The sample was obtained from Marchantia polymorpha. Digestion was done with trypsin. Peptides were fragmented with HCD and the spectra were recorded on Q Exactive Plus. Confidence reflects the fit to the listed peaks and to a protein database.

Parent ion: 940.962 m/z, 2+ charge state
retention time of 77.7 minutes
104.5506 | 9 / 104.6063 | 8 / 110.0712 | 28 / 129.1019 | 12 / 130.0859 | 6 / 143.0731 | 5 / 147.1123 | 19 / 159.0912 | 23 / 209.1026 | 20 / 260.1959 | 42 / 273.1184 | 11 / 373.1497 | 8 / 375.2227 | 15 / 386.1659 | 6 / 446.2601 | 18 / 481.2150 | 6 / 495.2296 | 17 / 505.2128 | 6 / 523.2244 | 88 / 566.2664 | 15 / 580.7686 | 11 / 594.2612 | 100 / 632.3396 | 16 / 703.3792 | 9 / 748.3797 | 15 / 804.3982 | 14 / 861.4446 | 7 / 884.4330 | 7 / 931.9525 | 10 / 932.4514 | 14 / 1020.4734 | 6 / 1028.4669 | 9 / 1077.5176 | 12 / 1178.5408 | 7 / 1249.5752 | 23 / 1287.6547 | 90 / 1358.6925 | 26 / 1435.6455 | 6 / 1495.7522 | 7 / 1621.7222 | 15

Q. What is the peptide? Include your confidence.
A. [Acetyl]-ASGQHAPISESAAWADLK
ID confidence: 0.99

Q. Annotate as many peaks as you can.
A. y1 = 147.1123; y2 = 260.1959; y3 = 375.2227; y4 = 446.2601; y5 = 632.3396; y6 = 703.3792; y8 = 861.4446; y10 = 1077.5176; y12 = 1287.6547; y13 = 1358.6925; y14 = 1495.7522; y14^2 = 748.3797; y17^2 = 884.4330; b4 = 386.1659; b5 = 523.2244; b6 = 594.2612; b8 = 804.3982; b10 = 1020.4734; b12 = 1178.5408; b13 = 1249.5752; b14 = 1435.6455; b16 = 1621.7222; y1-18 = 129.1019; y1-17 = 130.0859; b5-18 = 505.2128; b12-18^2 = 580.7686; a5 = 495.2296; a6 = 566.2664; precursor-18^2 = 931.9525; precursor-17^2 = 932.4514; int. HA = 209.1026; int. SGQ = 273.1184; int. WAD = 373.1497; immonium H = 110.0712; immonium W = 159.0912

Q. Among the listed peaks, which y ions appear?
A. y1, y2, y3, y4, y5, y6, y8, y10, y12, y13, y14 and y17.

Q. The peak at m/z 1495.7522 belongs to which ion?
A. m/z 1495.7522 = y14; the last 14 residues (HAPISESAAWADLK), charge 1+.